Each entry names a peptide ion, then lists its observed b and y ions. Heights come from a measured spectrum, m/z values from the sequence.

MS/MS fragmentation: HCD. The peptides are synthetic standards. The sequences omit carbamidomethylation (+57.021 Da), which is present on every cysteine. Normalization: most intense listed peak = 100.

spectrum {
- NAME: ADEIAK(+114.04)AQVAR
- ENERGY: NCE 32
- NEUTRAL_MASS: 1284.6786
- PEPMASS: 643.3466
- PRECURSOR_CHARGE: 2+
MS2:
{175.119, 9} y1
{187.071, 26} b2
{246.156, 11} y2
{316.114, 49} b3
{345.224, 9} y3
{393.733, 5} y6^2+
{429.198, 8} b4
{429.251, 8} y7^2+
{473.283, 14} y4
{485.793, 6} y8^2+
{500.235, 4} b5
{544.320, 49} y5
{607.828, 1} y10^2+
{742.373, 4} b6
{786.458, 45} y6
{813.410, 2} b7
{857.495, 100} y7
{970.579, 18} y8
{1099.622, 4} y9
}

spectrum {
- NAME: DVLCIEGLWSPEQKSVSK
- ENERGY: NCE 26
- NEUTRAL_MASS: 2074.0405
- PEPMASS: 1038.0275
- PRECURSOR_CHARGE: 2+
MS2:
{147.113, 6} y1
{215.103, 17} b2
{234.145, 41} y2
{328.187, 19} b3
{333.213, 11} y3
{420.245, 29} y4
{488.217, 44} b4
{548.340, 11} y5
{601.301, 22} b5
{673.359, 6} y12^2+
{676.399, 13} y6
{730.344, 22} b6
{737.880, 5} y13^2+
{787.365, 31} b7
{794.422, 15} y14^2+
{874.438, 33} y15^2+
{900.450, 46} b8
{902.494, 77} y8
{930.980, 38} y16^2+
{964.975, 3} b17^2+
{980.514, 15} y17^2+
{989.526, 100} y9
{1086.529, 26} b9
{1173.561, 18} b10
{1175.605, 84} y10
{1288.690, 12} y11
{1345.711, 44} y12
{1399.656, 2} b12
{1474.754, 28} y13
{1587.838, 6} y14
{1841.910, 2} b16
}

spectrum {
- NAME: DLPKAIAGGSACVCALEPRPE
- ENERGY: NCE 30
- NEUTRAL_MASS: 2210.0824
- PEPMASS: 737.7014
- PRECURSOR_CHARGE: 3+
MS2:
{148.060, 9} y1
{229.118, 11} b2
{245.113, 11} y2
{249.637, 2} y4^2+
{401.214, 2} y3
{412.237, 2} b9^2+
{455.753, 4} b10^2+
{486.234, 6} y8^2+
{498.267, 100} y4
{525.303, 4} b5
{571.287, 6} b12^2+
{620.821, 4} b13^2+
{627.310, 33} y5
{638.387, 6} b6
{700.837, 3} b14^2+
{709.424, 5} b7
{736.355, 5} b15^2+
{740.394, 29} y6
{792.897, 2} b16^2+
{811.431, 27} y7
{823.467, 4} b9
{910.499, 8} b10
{971.461, 48} y8
{981.536, 11} b11
{991.993, 2} y19^2+
{1032.522, 2} b20^2+
{1070.530, 13} y9
{1141.567, 8} b12
{1230.561, 4} y10
{1240.635, 5} b13
}

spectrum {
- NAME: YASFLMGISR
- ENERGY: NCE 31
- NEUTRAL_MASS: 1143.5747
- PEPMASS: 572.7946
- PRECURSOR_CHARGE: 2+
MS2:
{175.119, 4} y1
{235.108, 50} b2
{262.151, 7} y2
{322.140, 12} b3
{375.235, 3} y3
{432.257, 34} y4
{469.208, 1} b4
{563.297, 62} y5
{582.292, 1} b5
{676.381, 51} y6
{823.449, 28} y7
{910.482, 100} y8
{981.519, 22} y9
}

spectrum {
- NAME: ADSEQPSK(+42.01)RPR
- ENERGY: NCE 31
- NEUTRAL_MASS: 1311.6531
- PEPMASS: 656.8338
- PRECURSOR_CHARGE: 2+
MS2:
{175.119, 2} y1
{187.071, 2} b2
{272.172, 6} y2
{274.103, 2} b3
{391.735, 7} y6^2+
{403.146, 3} b4
{455.764, 16} y7^2+
{520.286, 1} y8^2+
{531.205, 3} b5
{563.802, 100} y9^2+
{621.315, 1} y10^2+
{782.463, 6} y6
{1041.496, 2} b9
}

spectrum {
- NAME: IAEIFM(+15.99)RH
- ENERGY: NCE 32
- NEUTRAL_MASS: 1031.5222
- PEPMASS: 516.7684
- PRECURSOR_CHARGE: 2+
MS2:
{156.077, 47} y1
{185.128, 100} b2
{303.644, 9} y4^2+
{312.178, 11} y2
{314.171, 71} b3
{360.187, 20} y5^2+
{424.708, 31} y6^2+
{427.255, 4} b4
{459.213, 23} y3
{460.226, 73} y7^2+
{606.282, 99} y4
{719.366, 61} y5
{848.408, 69} y6
{877.460, 7} b7
{919.445, 59} y7
}

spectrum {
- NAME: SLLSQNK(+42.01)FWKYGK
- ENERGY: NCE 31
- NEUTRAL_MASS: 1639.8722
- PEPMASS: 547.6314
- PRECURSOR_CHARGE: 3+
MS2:
{147.113, 23} y1
{201.123, 69} b2
{204.134, 26} y2
{314.207, 5} b3
{367.198, 36} y3
{495.293, 24} y4
{556.798, 8} y8^2+
{620.827, 15} y9^2+
{664.343, 90} y10^2+
{681.372, 22} y5
{720.885, 100} y11^2+
{828.440, 25} y6
{998.546, 15} y7
{1112.589, 23} y8
}

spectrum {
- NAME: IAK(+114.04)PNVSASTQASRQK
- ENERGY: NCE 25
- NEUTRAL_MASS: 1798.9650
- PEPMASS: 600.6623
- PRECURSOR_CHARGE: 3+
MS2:
{147.113, 1} y1
{185.128, 5} b2
{427.266, 31} b3
{453.244, 1} y8^2+
{518.305, 2} y4
{532.278, 2} y10^2+
{589.342, 3} y5
{638.834, 2} y12^2+
{687.360, 100} y13^2+
{717.400, 2} y6
{808.429, 19} y14^2+
{818.448, 1} y7
{843.948, 11} y15^2+
{905.480, 1} y8
{1063.549, 1} y10
}